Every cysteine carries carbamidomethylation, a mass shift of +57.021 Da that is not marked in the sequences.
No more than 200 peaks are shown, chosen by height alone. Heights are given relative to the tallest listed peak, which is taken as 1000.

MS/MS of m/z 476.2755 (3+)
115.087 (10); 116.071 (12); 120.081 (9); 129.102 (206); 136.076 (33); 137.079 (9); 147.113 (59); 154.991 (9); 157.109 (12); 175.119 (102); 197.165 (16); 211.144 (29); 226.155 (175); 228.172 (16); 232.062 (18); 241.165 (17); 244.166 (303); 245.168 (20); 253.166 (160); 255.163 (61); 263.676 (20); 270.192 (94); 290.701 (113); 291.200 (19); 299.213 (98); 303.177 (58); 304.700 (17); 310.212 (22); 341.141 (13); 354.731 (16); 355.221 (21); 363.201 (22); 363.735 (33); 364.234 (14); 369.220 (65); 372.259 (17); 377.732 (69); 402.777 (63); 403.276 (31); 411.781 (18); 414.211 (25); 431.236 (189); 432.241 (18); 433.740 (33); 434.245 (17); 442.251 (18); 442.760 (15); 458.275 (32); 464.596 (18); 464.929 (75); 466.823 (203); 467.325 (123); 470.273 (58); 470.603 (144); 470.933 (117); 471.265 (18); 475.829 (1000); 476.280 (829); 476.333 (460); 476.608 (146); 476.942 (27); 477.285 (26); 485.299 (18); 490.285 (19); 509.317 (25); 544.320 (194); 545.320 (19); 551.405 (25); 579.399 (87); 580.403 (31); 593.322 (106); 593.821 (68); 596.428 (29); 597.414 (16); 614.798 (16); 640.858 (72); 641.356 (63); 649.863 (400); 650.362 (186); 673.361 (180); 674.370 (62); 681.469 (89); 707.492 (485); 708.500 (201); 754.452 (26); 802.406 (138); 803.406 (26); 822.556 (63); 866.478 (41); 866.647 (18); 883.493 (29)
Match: KLRQVEELQQR
Certainty: 0.99
Alternatives: none in contention
Molecular formula: C60H107N21O19
Calculated monoisotopic mass: 1425.8052 Da
Mass error: -0.4 ppm
Source protein: Partner of Y14 and mago (PYM1, Q9BRP8)
Neutral mass: 1425.805 Da
Order taken from the database: R3-Q4
Peak assignments:
ion	m/z
y1-18	157.11
y1	175.12
b4-17^2	255.16
b4^2	263.68
int(LR)	270.19
y2	303.18
b5-17^2	304.70
b6-17^2	369.22
b6^2	377.73
y3-17	414.21
y3	431.24
y3 13C	432.24
b7-17^2	433.74
b7-17^2 13C	434.25
b7^2	442.25
parent-18^3	470.27
parent-17^3	470.60
parent-17^3 13C	470.93
parent-17^3 13C2	471.27
b8-17^2	490.29
b4-17	509.32
y4	544.32
y4 13C	545.32
y9^2	593.32
y9^2 13C	593.82
y10-18^2	640.86
y10-18^2 13C	641.36
y10^2	649.86
y10^2 13C	650.36
y5	673.36
y5 13C	674.37
b6	754.45
y6	802.41
y6 13C	803.41
b7-17	866.48
b7	883.49

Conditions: Taxonomy: Homo sapiens. The protease used was trypsin. Fragmentation type: HCD.